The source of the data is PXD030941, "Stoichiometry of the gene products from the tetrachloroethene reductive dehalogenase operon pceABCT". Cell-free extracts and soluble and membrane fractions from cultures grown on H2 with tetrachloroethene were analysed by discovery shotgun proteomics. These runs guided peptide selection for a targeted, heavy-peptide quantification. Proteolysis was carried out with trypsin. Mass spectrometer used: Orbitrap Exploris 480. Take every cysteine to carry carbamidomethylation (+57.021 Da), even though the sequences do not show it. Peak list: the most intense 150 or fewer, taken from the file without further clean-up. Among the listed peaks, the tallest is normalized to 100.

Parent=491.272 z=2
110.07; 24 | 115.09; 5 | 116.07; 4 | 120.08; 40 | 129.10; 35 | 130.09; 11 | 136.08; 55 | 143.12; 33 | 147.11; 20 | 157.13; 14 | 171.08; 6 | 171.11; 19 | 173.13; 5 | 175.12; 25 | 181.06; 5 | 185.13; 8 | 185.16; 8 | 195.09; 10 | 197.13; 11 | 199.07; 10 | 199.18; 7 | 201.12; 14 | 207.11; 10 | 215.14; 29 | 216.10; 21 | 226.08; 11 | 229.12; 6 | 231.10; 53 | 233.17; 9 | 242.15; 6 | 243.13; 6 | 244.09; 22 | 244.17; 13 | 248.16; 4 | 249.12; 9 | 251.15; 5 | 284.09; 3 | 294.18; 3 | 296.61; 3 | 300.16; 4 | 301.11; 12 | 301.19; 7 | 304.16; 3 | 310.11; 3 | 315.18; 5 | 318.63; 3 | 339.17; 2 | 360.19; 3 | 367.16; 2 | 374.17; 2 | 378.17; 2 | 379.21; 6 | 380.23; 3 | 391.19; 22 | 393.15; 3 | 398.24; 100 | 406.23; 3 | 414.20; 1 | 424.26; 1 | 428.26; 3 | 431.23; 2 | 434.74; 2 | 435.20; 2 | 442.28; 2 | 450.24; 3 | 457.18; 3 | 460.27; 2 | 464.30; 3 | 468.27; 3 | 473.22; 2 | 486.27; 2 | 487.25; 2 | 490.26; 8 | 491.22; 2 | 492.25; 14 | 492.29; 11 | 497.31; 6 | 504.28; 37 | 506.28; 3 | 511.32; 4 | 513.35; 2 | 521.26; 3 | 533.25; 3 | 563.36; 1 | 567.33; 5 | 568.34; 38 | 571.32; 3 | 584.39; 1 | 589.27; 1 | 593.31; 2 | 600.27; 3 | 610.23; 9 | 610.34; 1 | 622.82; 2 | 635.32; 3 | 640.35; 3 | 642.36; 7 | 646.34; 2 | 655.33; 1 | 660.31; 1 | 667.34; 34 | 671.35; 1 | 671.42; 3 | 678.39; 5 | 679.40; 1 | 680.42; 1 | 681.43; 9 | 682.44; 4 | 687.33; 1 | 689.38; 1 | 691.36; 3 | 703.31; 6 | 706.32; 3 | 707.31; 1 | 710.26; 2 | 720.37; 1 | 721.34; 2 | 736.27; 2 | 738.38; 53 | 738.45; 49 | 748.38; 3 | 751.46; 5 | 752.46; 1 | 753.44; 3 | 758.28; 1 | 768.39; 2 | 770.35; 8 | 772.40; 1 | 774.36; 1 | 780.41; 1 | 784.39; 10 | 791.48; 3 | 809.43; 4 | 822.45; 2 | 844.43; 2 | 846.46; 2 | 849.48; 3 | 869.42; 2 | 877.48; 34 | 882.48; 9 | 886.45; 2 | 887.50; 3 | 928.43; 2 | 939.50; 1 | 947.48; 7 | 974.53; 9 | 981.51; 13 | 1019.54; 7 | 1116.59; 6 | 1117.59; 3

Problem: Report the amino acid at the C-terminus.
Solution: Lysine, symbol K.

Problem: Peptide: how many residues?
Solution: 10 residues.

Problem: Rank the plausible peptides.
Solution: NEGLGIPGPK
Posterior probability: 0.99
Runners-up: none found

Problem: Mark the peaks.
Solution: 147.11: y1 | 244.17: y2 | 301.19: y3 | 398.24: y4 | 511.32: y5 | 568.34: y6 | 681.43: y7 | 738.45: y8 | 244.09: b2 | 301.11: b3 | 414.20: b4 | 738.38: b8 | 129.10: y1-H2O | 130.09: y1-NH3 | 380.23: y4-H2O | 849.48: y9-H2O | 226.08: b2-H2O | 284.09: b3-NH3 | 720.37: b8-H2O | 216.10: a2 | 300.16: int. EGL

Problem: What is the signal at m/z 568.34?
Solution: That peak, m/z 568.34, is y6: the last 6 residues (GIPGPK), charge 1+.